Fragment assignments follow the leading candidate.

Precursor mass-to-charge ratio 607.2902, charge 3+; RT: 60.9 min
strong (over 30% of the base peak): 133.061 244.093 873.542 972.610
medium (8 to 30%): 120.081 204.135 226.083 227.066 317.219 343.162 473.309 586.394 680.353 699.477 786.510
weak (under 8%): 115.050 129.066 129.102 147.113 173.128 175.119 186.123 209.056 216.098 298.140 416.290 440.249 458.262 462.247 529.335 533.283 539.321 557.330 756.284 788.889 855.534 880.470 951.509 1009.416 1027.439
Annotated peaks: none
Peptide: no reliable match

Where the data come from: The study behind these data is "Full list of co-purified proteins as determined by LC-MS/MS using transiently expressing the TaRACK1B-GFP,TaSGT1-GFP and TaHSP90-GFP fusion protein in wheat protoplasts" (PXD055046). Organism of origin: Triticum aestivum. Sample details: material: protoplasts; genotype: transient expression of TaSGT1-GFP; treatment: bait TaSGT1-GFP; time: 16 h after transfection; extract: immunoprecipitation eluate. Digestion protease: trypsin. Fragmented by HCD.